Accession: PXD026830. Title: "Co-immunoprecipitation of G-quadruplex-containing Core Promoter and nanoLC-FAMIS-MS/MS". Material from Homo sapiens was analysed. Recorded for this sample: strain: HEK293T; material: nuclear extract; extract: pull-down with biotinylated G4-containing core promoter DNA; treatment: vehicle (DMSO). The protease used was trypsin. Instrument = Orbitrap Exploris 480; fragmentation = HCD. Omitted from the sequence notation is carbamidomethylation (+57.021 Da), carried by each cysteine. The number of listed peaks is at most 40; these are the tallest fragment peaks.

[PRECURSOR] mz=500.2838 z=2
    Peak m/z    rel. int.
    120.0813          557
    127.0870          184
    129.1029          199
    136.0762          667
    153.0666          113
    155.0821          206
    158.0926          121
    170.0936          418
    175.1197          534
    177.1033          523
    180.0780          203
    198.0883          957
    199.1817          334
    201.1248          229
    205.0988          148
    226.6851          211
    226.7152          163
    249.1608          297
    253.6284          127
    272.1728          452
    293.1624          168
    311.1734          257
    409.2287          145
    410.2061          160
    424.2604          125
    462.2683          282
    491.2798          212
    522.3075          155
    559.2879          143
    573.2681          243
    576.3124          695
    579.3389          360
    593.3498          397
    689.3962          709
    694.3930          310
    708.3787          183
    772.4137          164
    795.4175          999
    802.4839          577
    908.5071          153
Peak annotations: y1 (175.1197); y4 (462.2683); y5 (576.3124); y6 (689.3962); y7 (802.4839); b2 (198.0883); b3 (311.1734); b4 (424.2604); y1-NH3 (158.0926); y5-NH3 (559.2879); b2-H2O (180.0780); b3-H2O (293.1624); a2 (170.0936); parent-H2O++ (491.2798); internal SL (201.1248)
Matches:
* QS[Dehydrated]ILNSLSR, 0.90
Modifications: dehydration on S2
Theoretical neutral mass: 998.5509 Da
Share of listed intensity explained: 43%
Source protein: RNA cytidine acetyltransferase (NAT10, Q9H0A0)
Precursor neutral mass: 998.553 Da